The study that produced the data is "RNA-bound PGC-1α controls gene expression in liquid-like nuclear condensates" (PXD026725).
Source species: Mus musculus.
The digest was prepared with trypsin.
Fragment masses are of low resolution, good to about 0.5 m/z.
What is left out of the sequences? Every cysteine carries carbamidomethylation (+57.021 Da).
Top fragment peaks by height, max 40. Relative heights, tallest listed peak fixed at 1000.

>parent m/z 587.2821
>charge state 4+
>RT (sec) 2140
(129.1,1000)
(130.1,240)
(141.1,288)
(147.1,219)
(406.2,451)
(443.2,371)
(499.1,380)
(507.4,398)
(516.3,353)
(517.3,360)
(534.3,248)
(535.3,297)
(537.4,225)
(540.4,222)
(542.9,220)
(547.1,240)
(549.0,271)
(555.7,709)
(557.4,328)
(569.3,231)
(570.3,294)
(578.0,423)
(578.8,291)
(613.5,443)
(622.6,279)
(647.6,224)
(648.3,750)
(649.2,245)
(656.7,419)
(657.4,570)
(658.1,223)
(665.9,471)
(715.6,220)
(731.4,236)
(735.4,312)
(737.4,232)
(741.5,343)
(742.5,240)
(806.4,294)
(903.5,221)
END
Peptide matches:
#1 QTDRHVFETESLPASNQSSGR, probability 99%
Elemental formula: C96H152N32O37 | Monoisotopic mass: 2345.0996 Da | Error: -0.1 ppm | Matched intensity: 32% | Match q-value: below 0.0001 | Protein's organism: Mus musculus
Identified fragments: y4 at 406.2, b8(2+) at 507.4, y5 at 534.3, b10-H2O(2+) at 613.5, b10(2+) at 622.6, y6 at 648.3, y6 M+1 at 649.2, b11(2+) at 665.9, y7 at 735.4, b6 at 737.4, y8 at 806.4, y9 at 903.5